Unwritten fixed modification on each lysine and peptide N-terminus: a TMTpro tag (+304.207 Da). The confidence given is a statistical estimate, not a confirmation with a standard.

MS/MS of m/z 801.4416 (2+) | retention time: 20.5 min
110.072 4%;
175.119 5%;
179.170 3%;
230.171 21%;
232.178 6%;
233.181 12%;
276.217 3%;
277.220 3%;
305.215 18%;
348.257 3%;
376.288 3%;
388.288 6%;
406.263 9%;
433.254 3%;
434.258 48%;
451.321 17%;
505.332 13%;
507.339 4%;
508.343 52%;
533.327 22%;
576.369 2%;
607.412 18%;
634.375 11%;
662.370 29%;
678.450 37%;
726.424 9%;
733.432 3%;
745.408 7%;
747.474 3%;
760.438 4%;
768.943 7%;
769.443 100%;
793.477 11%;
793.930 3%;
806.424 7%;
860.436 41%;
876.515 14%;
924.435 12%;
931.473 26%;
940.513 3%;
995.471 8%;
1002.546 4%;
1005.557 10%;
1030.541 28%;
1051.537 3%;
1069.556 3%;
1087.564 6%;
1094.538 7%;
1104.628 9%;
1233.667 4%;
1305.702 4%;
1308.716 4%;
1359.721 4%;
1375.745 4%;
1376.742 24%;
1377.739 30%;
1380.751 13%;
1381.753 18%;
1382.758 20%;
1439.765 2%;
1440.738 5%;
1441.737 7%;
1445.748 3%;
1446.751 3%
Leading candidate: EVEM(ox)DAVGK
Match confidence: firm, 99%
Elemental formula: C56[13C]14H118N12[15N]4O23S
Precursor error: +3.7 ppm
Explained intensity: 68%
Order not fixed by the main ion series: none
Fragment assignments:
| m/z | ion |
|---|---|
| 451.321 | y1 |
| 508.343 | y2 |
| 607.412 | y3 |
| 678.450 | y4 |
| 793.477 | y5 |
| 940.513 | y6 |
| 1069.556 | y7 |
| 434.258 | b1 |
| 533.327 | b2 |
| 662.370 | b3 |
| 924.435 | b5 |
| 995.471 | b6 |
| 1094.538 | b7 |
| 876.515 | y6-CH4SO |
| 1005.557 | y7-CH4SO |
| 1051.537 | y7-H2O |
| 1104.628 | y8-CH4SO |
| 745.408 | b4-CH4SO |
| 860.436 | b5-CH4SO |
| 931.473 | b6-CH4SO |
| 1030.541 | b7-CH4SO |
| 1087.564 | b8-CH4SO |
| 406.263 | a1 |
| 505.332 | a2 |
| 634.375 | a3 |
| 769.443 | p-CH4SO++ |
| 305.215 | intact tag |

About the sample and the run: The sample analysed here came from Mus musculus. Conditions of this sample: run type: fraction series; material: liver; fraction: 22. The protease used was trypsin. Fragmentation was carried out by HCD, with Orbitrap Exploris 480 as the instrument.